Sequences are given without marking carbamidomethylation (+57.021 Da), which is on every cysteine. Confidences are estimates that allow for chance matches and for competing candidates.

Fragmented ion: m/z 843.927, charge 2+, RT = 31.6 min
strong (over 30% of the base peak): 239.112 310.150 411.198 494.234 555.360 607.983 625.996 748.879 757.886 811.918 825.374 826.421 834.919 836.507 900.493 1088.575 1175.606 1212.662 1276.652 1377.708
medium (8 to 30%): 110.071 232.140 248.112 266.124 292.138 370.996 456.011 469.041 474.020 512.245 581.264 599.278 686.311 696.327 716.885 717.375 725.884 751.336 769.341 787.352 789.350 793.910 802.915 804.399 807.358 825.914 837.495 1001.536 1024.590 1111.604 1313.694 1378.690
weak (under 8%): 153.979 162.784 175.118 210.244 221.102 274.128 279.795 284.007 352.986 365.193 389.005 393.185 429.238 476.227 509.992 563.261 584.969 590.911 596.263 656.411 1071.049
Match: ATHTTSSTPM(ox)TPLLGR (high)
Modified residues: oxidation on M10; Calculated monoisotopic mass: 1685.8407 Da; Backbone bonds with an ion: 11 of 15; From protein: Voltage-dependent L-type calcium channel subunit beta-4 (CACNB4, O00305); Precursor neutral mass: 1685.839 Da; Order not fixed by the main ion series: A1-T2, P9-M10, P12-L14
Fragment assignments: y1+ +R (175.118), y2+ +G (232.140), y5+ +PLL (555.360), y6+ +T (656.411), y8+ +PM(ox) (900.493), y9+ +T (1001.536), y10+ +S (1088.575), y11+ +S (1175.606), y12+ +T (1276.652), y13+ +T (1377.708), y14++ +H (757.886), b3+ +ATH (310.150), b4+ +T (411.198), b5+ +T (512.245), b6+ +S (599.278), b7+ +S (686.311), b8+ +T (787.352), y11-CH4SO+ (1111.604), y12-CH4SO+ (1212.662), y14-CH4SO++ (725.884), y14-H2O++ (748.879), b3-H2O+ (292.138), b4-H2O+ (393.185), b5-H2O+ (494.234), b6-H2O+ (581.264), b8-H2O+ (769.341), precursor-H2O++ (834.919), internal-TH-H2O (221.102), internal-TH (239.112), imm H (110.071)

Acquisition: The sample is from Homo sapiens. The peptides come from proteins digested with trypsin. Spectra were acquired by HCD fragmentation.